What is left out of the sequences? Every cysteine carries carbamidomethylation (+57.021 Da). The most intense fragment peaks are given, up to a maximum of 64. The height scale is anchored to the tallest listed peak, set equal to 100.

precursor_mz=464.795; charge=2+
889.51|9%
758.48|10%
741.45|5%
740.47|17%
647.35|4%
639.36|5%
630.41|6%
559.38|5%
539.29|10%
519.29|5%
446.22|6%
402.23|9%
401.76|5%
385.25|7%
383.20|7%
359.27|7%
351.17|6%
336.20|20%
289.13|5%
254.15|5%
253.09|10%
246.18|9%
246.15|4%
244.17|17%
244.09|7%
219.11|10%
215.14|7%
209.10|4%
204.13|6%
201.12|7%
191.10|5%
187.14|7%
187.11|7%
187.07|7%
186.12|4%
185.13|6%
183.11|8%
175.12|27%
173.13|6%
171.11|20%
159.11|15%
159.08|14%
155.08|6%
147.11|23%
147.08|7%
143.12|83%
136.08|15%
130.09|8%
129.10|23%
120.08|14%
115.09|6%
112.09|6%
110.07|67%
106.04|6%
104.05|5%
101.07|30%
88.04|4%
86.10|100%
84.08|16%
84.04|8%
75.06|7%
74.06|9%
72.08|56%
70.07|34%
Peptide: GIQATVLVK
ID confidence: near certain, 99%
Matched intensity: 49%; Protein's organism: Streptomyces rimosus; Residues the ladder does not order: G1-I2, T5-V6
Fragment ions: 86.10 [immonium L/I], 143.12 [a2+], 72.08 [immonium V], 101.07 [immonium Q], 147.11 [y1+], 129.10 [y1-H2O+], 171.11 [b2+], 740.47 [y7-H2O+], 84.08 [immonium K-NH3], 758.48 [y7+], 74.06 [immonium T], 246.18 [y2+], 130.09 [y1-NH3+], 84.04 [immonium Q-NH3], 385.25 [int(ATVL)], 359.27 [y3+], 630.41 [y6+], 559.38 [y5+], 741.45 [y7-NH3+]

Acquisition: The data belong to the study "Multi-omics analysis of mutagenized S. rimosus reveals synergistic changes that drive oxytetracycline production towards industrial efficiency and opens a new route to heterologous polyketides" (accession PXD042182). This one is from Streptomyces rimosus subsp. rimosus. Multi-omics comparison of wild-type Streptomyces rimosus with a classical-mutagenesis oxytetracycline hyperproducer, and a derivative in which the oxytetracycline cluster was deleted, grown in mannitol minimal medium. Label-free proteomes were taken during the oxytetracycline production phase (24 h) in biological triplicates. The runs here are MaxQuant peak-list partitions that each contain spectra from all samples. Experimental condition: material: cells. Digestion: trypsin. Acquisition was done on Q Exactive HF. Peaks come from MaxQuant's processed lists, in which most multiply charged fragments are given as 1+.